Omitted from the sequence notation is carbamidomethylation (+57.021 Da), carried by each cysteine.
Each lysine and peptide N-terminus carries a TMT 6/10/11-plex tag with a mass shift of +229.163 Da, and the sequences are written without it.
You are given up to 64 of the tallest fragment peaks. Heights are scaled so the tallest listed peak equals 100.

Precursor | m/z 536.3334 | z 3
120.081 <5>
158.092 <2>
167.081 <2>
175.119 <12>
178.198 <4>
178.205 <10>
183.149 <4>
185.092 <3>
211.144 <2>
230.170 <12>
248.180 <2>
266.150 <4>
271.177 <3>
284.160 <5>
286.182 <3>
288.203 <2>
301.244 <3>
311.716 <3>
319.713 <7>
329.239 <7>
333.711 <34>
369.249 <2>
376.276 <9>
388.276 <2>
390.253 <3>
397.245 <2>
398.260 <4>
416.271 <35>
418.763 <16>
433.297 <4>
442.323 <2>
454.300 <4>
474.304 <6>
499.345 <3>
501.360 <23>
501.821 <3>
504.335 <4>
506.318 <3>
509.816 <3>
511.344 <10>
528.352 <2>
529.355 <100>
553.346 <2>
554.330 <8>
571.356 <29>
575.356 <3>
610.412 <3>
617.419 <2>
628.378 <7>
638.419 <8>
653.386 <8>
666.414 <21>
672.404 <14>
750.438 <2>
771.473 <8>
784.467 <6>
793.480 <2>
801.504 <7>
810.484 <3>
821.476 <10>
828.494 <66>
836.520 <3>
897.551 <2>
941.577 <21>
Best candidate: VSLHLGVTPSVLR (99%)
Molecular formula: C70[13C]4H128N19[15N]O19 | Matched intensity: 79% | Protein: Tripeptidyl-peptidase 1 (Tpp1, O89023) | Residues the ladder does not order: S10-V11
Explained peaks:
158.092: y1-NH3
167.081: int. PS-H2O
175.119: y1
185.092: int. PS
230.170: cleaved tag
266.150: int. PSV-H2O
271.177: y2-NH3
284.160: int. PSV
286.182: y5^2
288.203: y2
301.244: a1
329.239: b1
333.711: b4^2
388.276: a2
390.253: b5^2
397.245: int. PSVL
398.260: b2-H2O
416.271: b2
418.763: b6^2
474.304: y4
501.360: a3
509.816: b8-H2O^2
511.344: b3-H2O
529.355: b3
553.346: y5-H2O
554.330: y5-NH3
571.356: y5
638.419: a4
666.414: b4
672.404: y6
771.473: y7
810.484: y8-H2O
828.494: y8
836.520: b6
941.577: y9

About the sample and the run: The sample is from Mus musculus. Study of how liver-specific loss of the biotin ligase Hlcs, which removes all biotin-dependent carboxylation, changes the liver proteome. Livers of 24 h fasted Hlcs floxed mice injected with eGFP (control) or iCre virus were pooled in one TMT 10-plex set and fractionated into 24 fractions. Conditions of this sample: run type: fraction series; material: liver; genotype: Hlcs floxed; time: 24 h fasted; tmt mix: eGFP-injected control and iCre-injected Hlcs liver knockout; fraction: 12. Peptides were produced with trypsin as the protease. Fragmentation by HCD; spectra measured on Orbitrap Fusion Lumos.